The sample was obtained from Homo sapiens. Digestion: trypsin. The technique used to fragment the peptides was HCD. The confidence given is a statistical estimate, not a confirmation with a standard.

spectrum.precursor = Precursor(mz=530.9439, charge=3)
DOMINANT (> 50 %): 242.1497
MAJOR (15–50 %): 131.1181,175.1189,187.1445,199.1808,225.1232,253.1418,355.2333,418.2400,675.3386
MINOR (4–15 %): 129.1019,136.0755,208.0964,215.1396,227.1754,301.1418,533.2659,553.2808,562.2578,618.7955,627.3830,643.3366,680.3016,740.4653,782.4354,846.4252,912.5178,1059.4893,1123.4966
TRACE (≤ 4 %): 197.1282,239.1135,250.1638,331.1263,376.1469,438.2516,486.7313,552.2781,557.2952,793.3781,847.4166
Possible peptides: {"LQLLSNEIM[Oxidation]DKDR": "99%"}
Modifications: oxidation on M9
Formula: C66H115N19O24S
Precursor error: +1.0 ppm
Explained intensity: 64%
Bond coverage: 8 of 12
From protein: Centromere protein F (CENPF, P49454)
Species: Homo sapiens
Precursor neutral mass: 1589.810 Da
What each peak is:
y1+	175.1189
int(LL-CO)	199.1808
b2-NH3+	225.1232
int(LL)	227.1754
b2+	242.1497
int(SNE)	331.1263
b3+	355.2333
y3+	418.2400
y4+	533.2659
y9++	562.2578
y10++	618.7955
y11-CH4SO++	643.3366
y11++	675.3386
y5+	680.3016
y6+	793.3781
y9+	1123.4966